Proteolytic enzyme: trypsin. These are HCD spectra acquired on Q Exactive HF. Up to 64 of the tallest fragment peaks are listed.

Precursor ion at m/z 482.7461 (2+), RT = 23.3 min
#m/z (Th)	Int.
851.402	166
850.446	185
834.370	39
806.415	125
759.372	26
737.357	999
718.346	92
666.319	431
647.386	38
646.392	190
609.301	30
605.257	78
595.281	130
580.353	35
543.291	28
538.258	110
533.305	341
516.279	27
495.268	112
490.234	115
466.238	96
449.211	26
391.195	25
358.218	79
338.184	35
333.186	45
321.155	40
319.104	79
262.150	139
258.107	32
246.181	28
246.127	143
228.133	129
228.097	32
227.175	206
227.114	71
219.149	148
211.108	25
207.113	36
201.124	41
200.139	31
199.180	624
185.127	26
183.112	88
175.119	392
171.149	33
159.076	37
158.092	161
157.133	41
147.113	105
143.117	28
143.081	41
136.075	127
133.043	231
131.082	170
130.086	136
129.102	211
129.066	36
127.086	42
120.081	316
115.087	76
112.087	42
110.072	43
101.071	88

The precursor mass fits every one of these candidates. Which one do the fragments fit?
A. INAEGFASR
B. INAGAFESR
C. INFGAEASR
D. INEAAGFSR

Answer: B (INAGAFESR). The matched b and y ions number 7 for A, 9 for B, 6 for C and 6 for D.

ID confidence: 99%
Annotation:
  175.119 y_1 +R
  262.150 y_2 +S
  391.195 y_3 +E
  538.258 y_4 +F
  609.301 y_5 +A
  666.319 y_6 +G
  737.357 y_7 +A
  851.402 y_8 +N
  228.133 b_2 +IN
  158.092 y_1-NH3
  834.370 y_8-NH3
  211.108 b_2-NH3
  338.184 b_4-H2O
  200.139 a_2
  112.087 R-NH3 immonium
  120.081 F immonium